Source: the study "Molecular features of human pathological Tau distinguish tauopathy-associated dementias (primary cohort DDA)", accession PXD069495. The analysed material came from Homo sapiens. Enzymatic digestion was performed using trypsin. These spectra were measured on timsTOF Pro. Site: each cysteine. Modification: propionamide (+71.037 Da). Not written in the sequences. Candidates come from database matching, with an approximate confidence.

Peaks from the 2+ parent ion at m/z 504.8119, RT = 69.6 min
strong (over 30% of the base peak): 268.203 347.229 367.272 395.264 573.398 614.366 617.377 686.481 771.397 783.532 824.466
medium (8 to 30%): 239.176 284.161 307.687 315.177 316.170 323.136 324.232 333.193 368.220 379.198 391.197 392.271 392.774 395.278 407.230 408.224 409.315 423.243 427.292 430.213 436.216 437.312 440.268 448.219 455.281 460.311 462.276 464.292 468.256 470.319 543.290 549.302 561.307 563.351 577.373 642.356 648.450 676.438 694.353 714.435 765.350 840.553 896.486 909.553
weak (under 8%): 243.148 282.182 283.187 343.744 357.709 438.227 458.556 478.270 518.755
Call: D(-h2o)AGPLLISLK (confidence 90%)
PTMs: dehydration on D1; Elemental formula: C47H81N11O13; Theoretical neutral mass: 1007.6015 Da; Mass error: +7.6 ppm; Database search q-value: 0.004; Protein's organism: Homo sapiens; Stretches of unproven order: D1-A2, S8-K10
Assigned peaks:
- 347.23: y3
- 460.31: y4
- 573.40: y5
- 686.48: y6
- 343.74: y6^2
- 783.53: y7
- 392.27: y7^2
- 840.55: y8
- 323.14: b4
- 436.22: b5
- 549.30: b6
- 408.22: a5
- 427.29: int LLIS
- 437.31: int PLLI